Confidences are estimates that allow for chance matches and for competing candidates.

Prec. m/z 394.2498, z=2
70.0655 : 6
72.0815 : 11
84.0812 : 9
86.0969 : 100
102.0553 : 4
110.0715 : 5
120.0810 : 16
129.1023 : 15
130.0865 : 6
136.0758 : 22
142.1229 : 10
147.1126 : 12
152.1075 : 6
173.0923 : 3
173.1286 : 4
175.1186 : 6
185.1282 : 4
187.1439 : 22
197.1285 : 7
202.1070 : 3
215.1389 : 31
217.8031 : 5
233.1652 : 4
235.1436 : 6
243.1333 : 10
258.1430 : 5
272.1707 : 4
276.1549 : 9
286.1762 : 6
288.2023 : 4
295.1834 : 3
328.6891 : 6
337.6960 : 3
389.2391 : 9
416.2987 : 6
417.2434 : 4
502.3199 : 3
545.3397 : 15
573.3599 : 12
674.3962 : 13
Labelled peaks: 147.1126: y1 | 276.1549: y2 | 389.2391: y3 | 502.3199: y4 | 573.3599: y5 | 215.1389: b2 | 286.1762: b3 | 129.1023: y1-H2O | 130.0865: y1-NH3 | 258.1430: y2-H2O | 197.1285: b2-H2O | 187.1439: a2 | 173.0923: int. TA | 185.1282: int. AL | 243.1333: int. LE | 84.0812: imm(K-NH3) | 86.0969: imm(L/I) | 102.0553: imm(E)
Best candidate: LTALLEK
Probability: 99%
Modifications: none
Monoisotopic mass: 786.4851 Da
Mass error: -0.1 ppm
Backbone bonds with an ion: 5 of 6
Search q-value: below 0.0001

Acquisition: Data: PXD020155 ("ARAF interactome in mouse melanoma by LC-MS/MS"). The sample derives from Mus musculus. Enzyme: trypsin. Instrument: Q Exactive HF-X, HCD.